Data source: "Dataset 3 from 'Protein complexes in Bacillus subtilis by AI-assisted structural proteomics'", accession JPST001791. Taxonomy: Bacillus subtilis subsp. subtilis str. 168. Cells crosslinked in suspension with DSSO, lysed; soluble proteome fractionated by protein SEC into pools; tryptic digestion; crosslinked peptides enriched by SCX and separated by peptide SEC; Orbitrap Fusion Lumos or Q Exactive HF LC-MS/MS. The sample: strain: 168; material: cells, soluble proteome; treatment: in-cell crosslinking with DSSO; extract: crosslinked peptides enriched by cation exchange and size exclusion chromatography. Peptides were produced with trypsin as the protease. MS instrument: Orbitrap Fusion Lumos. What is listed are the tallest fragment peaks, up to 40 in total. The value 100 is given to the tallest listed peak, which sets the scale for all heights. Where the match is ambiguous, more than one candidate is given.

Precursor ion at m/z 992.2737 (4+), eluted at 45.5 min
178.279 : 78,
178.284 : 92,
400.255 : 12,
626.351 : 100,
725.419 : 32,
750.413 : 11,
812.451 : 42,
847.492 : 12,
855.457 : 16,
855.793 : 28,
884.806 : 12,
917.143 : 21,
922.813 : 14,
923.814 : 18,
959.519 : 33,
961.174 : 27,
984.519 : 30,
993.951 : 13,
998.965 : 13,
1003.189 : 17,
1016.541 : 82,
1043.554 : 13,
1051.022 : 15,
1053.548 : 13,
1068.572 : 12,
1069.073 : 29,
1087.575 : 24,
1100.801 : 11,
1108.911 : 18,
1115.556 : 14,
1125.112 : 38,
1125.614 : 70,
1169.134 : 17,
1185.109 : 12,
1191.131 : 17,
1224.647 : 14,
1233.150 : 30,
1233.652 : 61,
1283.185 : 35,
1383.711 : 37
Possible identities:
#1 YVLTLKEPADVGLLETHQQLSEVSDLAGFSVPEGPVK (prob. 90%)
Error: -0.4 ppm; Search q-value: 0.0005; Source protein: Putative triphosphatase YjbK (yjbK, O31609); Protein positions: 63-99; Taxon: Bacillus subtilis; Observed mass: 3965.066 Da
Fragment assignments: 400.255 y4 | 626.351 y6 | 725.419 y7 | 812.451 y8 | 959.519 y9 | 1016.541 y10 | 1087.575 y11 | 847.492 b7 | 1068.572 b19^2+ | 1125.112 b20^2+ | 750.413 b20^3+ | 1233.150 b22^2+ | 855.457 b23^3+ | 1383.711 b25^2+ | 922.813 b25^3+ | 1003.189 b28^3+ | 1224.647 b22-17^2+ | 855.793 b23^3+ iso1 | 1069.073 b19^2+ iso1 | 1125.614 b20^2+ iso1 | 1233.652 b22^2+ iso1